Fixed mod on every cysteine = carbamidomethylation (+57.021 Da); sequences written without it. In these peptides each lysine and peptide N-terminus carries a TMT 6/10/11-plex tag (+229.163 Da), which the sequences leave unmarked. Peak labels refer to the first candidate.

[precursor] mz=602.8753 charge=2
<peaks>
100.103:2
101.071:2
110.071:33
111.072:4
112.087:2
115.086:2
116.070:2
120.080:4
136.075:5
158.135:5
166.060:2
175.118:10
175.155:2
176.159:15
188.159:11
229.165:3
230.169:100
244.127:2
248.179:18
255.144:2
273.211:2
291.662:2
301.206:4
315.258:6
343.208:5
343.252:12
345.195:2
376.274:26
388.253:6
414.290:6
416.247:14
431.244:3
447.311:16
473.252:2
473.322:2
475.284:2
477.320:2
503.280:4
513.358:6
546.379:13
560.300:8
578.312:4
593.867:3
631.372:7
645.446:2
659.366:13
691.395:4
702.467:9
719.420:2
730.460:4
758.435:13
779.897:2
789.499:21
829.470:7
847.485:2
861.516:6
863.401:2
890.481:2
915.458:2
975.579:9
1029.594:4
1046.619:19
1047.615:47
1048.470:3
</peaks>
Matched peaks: 376.274 (y1) | 447.311 (y2) | 546.379 (y3) | 645.446 (y4) | 702.467 (y5) | 789.499 (y6) | 416.247 (b1) | 503.280 (b2) | 560.300 (b3) | 659.366 (b4) | 758.435 (b5) | 829.470 (b6) | 388.253 (a1) | 475.284 (a2) | 631.372 (a4) | 593.867 (p-H2O++) | 244.127 (int. SGV) | 230.169 (cleaved tag)
What it could be:
#1 WSGVVAK: 99%
Calculated mass: 1203.7381 Da; Share of listed intensity explained: 48%; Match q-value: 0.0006; Organism: Nematostella vectensis

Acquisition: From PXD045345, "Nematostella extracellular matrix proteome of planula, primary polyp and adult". Sample from Nematostella vectensis. Protease used: trypsin. The mass spectrometer used for acquisition was Q Exactive.